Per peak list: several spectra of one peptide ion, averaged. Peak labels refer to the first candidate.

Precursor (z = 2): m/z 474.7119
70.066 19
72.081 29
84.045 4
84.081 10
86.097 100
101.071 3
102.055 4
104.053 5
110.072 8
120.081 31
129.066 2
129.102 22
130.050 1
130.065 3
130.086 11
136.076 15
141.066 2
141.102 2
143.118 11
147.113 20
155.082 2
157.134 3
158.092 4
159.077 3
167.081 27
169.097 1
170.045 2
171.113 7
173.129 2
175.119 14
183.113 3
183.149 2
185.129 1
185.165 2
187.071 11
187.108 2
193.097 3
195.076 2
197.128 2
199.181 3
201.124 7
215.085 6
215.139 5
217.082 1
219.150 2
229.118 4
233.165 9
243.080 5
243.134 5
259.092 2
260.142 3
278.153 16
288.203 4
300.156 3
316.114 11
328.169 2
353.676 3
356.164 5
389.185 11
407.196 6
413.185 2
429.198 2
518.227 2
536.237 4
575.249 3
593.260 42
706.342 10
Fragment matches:
147.11	y1
278.15	y2
407.20	y3
536.24	y4
593.26	y5
706.34	y6
353.68	y6++
243.08	b2
356.16	b3
413.19	b4
129.10	y1-H2O
130.09	y1-NH3
260.14	y2-H2O
389.19	y3-H2O
518.23	y4-H2O
575.25	y5-H2O
84.05	a1
215.09	a2
328.17	a3
143.12	int. LG-CO
159.08	int. GE-CO
171.11	int. LG
187.07	int. GE
259.09	int. EE
300.16	int. LGE
316.11	int. GEE
429.20	int. LGEE
84.08	immonium K-NH3
86.10	immonium L/I
102.06	immonium E
104.05	immonium M
Sequence: Q(pyro)MLGEEMK
Probability: 99%
Competing matches: none
Matched intensity: 60%
Cleavages seen: 6 of 7
Protein match: Malate synthase A (aceB, P08997)

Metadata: Species: Escherichia coli. Tandem mass spectra were obtained by HCD.